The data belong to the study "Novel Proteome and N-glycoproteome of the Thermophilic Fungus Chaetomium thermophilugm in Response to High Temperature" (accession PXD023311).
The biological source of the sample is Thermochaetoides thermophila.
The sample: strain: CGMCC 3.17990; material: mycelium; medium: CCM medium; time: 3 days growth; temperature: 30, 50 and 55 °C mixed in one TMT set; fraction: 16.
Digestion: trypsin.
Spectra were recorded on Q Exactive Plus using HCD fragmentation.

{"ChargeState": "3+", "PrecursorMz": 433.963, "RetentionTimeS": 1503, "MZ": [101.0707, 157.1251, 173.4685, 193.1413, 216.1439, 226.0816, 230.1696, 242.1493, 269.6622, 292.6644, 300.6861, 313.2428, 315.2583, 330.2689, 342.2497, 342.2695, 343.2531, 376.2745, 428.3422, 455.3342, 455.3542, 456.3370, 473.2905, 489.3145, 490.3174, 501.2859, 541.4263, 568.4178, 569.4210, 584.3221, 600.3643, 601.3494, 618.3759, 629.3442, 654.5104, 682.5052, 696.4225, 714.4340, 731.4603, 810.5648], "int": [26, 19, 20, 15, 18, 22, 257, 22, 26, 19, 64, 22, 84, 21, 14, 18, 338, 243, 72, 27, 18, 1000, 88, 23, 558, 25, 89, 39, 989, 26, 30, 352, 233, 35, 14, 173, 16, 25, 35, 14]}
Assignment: (tmt)-IIILQNK(tmt) [very strong]
Formula: C55[13C]8H112N12[15N]2O14; Theoretical neutral mass: 1298.8692 Da; Explained intensity: 91%; Backbone bonds with an ion: 6 of 6; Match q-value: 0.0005; Protein: Eukaryotic translation initiation factor 2 subunit gamma (CTHT_0054370, G0SBQ1); Organism: Chaetomium thermophilum
Ion assignments:
m/z 376.2745: y1
m/z 490.3174: y2
m/z 618.3759: y3
m/z 731.4603: y4
m/z 343.2531: b1
m/z 456.3370: b2
m/z 569.4210: b3
m/z 682.5052: b4
m/z 810.5648: b5
m/z 473.2905: y2-NH3
m/z 600.3643: y3-H2O
m/z 601.3494: y3-NH3
m/z 714.4340: y4-NH3
m/z 315.2583: a1
m/z 428.3422: a2
m/z 541.4263: a3
m/z 654.5104: a4
m/z 242.1493: internal-LQ
m/z 101.0707: imm Q
m/z 230.1696: tag ion